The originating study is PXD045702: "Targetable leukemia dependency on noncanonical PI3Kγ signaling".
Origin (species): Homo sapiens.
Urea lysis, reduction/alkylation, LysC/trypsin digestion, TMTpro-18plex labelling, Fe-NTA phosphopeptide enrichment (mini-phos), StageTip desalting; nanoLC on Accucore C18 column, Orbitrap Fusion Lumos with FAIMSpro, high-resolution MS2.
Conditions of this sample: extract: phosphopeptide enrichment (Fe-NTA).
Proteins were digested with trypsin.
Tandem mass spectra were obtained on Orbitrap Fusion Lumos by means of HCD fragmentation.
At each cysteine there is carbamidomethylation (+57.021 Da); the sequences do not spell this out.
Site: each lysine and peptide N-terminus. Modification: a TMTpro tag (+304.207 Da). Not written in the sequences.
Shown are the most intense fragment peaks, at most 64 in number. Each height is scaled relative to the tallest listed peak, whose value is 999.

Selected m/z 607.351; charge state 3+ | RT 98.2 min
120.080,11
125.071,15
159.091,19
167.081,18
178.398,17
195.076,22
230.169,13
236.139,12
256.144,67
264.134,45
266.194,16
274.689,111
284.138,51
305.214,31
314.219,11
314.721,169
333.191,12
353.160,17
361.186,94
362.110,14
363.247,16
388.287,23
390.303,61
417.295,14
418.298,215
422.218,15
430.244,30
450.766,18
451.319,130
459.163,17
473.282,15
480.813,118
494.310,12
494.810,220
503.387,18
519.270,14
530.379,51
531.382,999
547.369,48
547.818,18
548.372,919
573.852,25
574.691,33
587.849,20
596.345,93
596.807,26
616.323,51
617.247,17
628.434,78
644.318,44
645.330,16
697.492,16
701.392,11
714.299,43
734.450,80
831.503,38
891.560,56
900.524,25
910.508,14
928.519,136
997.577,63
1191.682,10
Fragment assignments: [(159.091, "Imm-W"), (256.144, "int. PW-CO"), (274.689, "y2(2+)"), (284.138, "int. PW"), (305.214, "tag ion"), (362.110, "int. PPS[+79.9663]"), (390.303, "a1"), (418.298, "b1"), (450.766, "y5-H3PO4(2+)"), (451.319, "y1"), (459.163, "int. PPPS[+79.9663]"), (503.387, "a2"), (531.382, "b2"), (547.818, "y7-H3PO4(2+)"), (548.372, "y2"), (574.691, "precursor-H3PO4(3+)"), (596.345, "y8-H3PO4(2+)"), (596.807, "y7(2+)"), (628.434, "b3"), (645.330, "y8(2+)"), (734.450, "y3"), (831.503, "y4"), (891.560, "b6-H3PO4"), (900.524, "y5-H3PO4"), (997.577, "y6-H3PO4"), (1191.682, "y8-H3PO4")]
Top hit: ILPPPS[+79.9663]PWPK - near certain
PTMs: phosphorylation on S6
Calculated monoisotopic mass: 1819.0294 Da
Share of listed intensity explained: 69%
Bonds covered: 7 of 9
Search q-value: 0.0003
From protein: ADP-ribosylation factor-binding protein GGA2 (GGA2, Q9UJY4)
Protein's organism: Homo sapiens
Neutral mass: 1819.031 Da
Order not fixed by the main ion series: P4-S6